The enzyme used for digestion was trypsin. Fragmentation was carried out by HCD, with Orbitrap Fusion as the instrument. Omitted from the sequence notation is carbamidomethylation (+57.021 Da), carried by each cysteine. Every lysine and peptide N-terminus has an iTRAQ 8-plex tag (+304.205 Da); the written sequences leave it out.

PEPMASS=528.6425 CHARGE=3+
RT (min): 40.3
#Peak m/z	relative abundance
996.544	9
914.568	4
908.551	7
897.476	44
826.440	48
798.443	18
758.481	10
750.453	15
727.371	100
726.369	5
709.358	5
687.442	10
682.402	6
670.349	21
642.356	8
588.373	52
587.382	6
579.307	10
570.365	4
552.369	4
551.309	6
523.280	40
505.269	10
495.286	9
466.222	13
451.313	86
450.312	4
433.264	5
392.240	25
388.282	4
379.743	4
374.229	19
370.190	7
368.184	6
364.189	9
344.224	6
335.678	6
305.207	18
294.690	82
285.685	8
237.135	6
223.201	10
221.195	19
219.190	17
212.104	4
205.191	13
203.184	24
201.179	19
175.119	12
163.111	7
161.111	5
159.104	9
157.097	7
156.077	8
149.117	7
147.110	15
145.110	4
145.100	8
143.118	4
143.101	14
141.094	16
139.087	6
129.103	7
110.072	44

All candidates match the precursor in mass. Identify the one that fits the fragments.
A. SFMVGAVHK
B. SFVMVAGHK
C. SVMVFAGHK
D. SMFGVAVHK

D fits best.

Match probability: 99%
Labelled peaks: 451.313: y(1)+, 588.373: y(2)+, 294.690: y(2)++, 687.442: y(3)+, 344.224: y(3)++, 758.481: y(4)+, 379.743: y(4)++, 914.568: y(6)+, 392.240: b(1)+, 523.280: b(2)+, 670.349: b(3)+, 727.371: b(4)+, 826.440: b(5)+, 897.476: b(6)+, 996.544: b(7)+, 570.365: y(2)-H2O+, 505.269: b(2)-H2O+, 709.358: b(4)-H2O+, 495.286: a(2)+, 642.356: a(3)+, 798.443: a(5)+, 129.103: internal GV-CO, 157.097: internal GV, 237.135: internal VH, 110.072: immonium H